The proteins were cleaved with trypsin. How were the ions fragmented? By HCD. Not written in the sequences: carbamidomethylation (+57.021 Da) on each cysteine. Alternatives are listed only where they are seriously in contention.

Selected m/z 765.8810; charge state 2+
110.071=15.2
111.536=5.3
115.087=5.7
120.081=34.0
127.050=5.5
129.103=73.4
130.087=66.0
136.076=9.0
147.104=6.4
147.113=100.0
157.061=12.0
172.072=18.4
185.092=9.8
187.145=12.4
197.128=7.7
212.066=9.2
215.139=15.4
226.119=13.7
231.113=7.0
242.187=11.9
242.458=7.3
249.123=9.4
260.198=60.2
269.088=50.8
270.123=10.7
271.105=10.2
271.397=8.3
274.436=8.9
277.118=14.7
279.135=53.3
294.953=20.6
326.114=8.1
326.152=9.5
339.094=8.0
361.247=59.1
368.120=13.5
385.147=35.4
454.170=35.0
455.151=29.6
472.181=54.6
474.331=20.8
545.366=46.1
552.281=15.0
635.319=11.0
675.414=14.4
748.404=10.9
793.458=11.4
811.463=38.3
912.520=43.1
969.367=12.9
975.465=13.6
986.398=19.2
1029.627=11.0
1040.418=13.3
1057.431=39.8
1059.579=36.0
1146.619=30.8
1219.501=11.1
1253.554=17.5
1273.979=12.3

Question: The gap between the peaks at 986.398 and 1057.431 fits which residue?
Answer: The gap is 71.033, which matches alanine (A), residue mass 71.037.

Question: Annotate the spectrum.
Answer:
147.113: y_1
129.103: y_1-18
130.087: y_1-17
260.198: y_2
361.247: y_3
472.181: b_5
545.366: y_5
912.520: y_8
1057.431: b_10
811.463: y_7
1059.579: y_9
385.147: b_4
454.170: b_5-18
120.081: imm. F
1146.619: y_10
455.151: b_5-17
474.331: y_4
986.398: b_9
172.072: internal GN
1253.554: b_12-18
215.139: internal LT
110.071: imm. H
368.120: b_4-17
1040.418: b_10-17
969.367: b_9-17
187.145: internal LT-28
157.061: b_2
242.187: y_2-18
793.458: y_7-18
271.105: b_3
249.123: internal FT
197.128: internal LT-18
231.113: internal FT-18

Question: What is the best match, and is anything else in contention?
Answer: [Acetyl]-GGNNSFTHEALTLK
Conf.: very strong, 99%

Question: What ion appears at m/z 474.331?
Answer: The ion observed at m/z 474.331 is y_4. It represents the last 4 residues (LTLK), charge 1+.

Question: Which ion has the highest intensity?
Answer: What appears at m/z 147.113 is y_1, namely the last residue (K), charge 1+.

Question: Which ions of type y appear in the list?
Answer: y1, y2, y3, y4, y5, y7, y8, y9 and y10.

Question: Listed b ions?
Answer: b2, b3, b4, b5, b9 and b10.